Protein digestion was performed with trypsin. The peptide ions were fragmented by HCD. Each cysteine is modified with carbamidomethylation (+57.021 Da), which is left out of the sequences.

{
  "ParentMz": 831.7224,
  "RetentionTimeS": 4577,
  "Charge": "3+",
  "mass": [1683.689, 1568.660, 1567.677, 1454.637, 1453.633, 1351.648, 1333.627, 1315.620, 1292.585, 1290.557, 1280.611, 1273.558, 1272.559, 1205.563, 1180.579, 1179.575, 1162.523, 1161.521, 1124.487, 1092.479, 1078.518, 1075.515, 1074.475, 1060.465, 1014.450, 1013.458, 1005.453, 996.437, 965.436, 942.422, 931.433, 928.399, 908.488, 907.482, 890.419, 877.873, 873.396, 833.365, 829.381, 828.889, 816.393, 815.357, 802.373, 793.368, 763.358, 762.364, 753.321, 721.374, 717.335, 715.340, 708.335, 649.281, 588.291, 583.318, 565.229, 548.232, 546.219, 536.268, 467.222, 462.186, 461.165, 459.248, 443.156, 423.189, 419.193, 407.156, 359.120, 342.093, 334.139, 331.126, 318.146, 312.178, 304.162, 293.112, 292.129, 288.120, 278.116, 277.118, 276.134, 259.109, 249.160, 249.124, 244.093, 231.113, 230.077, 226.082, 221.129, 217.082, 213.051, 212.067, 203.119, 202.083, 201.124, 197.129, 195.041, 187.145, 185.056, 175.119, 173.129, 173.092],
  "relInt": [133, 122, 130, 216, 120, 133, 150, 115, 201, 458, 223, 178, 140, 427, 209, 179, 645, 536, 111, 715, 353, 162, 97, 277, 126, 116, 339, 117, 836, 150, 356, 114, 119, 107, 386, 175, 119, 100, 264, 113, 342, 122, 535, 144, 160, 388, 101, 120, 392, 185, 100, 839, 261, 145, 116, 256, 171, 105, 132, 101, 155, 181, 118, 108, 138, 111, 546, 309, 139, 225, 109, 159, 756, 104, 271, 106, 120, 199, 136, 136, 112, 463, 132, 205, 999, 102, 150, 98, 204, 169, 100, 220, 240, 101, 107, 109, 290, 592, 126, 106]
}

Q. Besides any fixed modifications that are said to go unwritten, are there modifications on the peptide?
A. No reportable modification.

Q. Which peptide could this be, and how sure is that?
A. EFADTSSIYQATTLYSTFYER
Confidence in the match: firm
Could also be: none close

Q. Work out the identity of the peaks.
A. 175.12 is y1; 249.12 is a2; 259.11 is b2-H2O; 277.12 is b2; 288.12 is int. ADT; 304.16 is y2; 334.14 is int. FAD; 467.22 is y3; 546.22 is b5-H2O; 715.34 is y5; 802.37 is y6; 833.37 is b8-H2O; 965.44 is y7; 996.44 is b9-H2O; 1014.45 is b9; 1078.52 is y8; 1124.49 is b10-H2O; 1179.58 is y9; 1180.58 is y9 13C; 1280.61 is y10; 1333.63 is y11-H2O; 1351.65 is y11
Looks chimeric with: DNEFMTADNYETEDVEEFHR [z=3] - 230.08 is b2; 312.18 is y2; 359.12 is b3; 459.25 is y3; 588.29 is y4; 717.34 is y5; 931.43 is y7; 1060.47 is y8; 1161.52 is y9; 1290.56 is y10